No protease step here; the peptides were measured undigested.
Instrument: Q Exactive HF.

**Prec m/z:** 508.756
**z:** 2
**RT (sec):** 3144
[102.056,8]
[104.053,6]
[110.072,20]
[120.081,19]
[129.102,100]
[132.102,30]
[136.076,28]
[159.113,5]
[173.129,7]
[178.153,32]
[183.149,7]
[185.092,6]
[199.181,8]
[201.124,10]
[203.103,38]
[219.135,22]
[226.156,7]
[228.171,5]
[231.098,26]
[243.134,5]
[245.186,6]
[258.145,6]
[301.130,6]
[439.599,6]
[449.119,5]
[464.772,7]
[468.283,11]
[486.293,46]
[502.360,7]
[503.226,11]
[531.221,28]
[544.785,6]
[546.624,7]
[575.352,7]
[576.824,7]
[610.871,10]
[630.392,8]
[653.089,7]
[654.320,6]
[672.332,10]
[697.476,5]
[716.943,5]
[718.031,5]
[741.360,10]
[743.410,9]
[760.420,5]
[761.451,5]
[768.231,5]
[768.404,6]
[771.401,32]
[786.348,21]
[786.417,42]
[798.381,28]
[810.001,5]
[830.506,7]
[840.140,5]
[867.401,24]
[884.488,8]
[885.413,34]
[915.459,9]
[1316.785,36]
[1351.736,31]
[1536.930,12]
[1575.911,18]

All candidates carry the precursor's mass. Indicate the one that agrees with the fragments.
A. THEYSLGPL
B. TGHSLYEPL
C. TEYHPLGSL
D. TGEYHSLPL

The answer is TEYHPLGSL, option C. b and y ions matched in the spectrum: 5 for A, 3 for B, 10 for C and 3 for D.

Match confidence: 0.99
Peak identities:
m/z 132.102: y1 +L
m/z 219.135: y2 +S
m/z 486.293: y5 +PLG
m/z 786.417: y7 +YH
m/z 915.459: y8 +E
m/z 231.098: b2 +TE
m/z 531.221: b4 +YH
m/z 741.360: b6 +PL
m/z 798.381: b7 +G
m/z 885.413: b8 +S
m/z 201.124: y2-H2O
m/z 258.145: y3-H2O
m/z 468.283: y5-H2O
m/z 768.404: y7-H2O
m/z 867.401: b8-H2O
m/z 203.103: a2
m/z 503.226: a4
m/z 301.130: internal YH
m/z 102.056: Imm-E
m/z 110.072: Imm-H
m/z 136.076: Imm-Y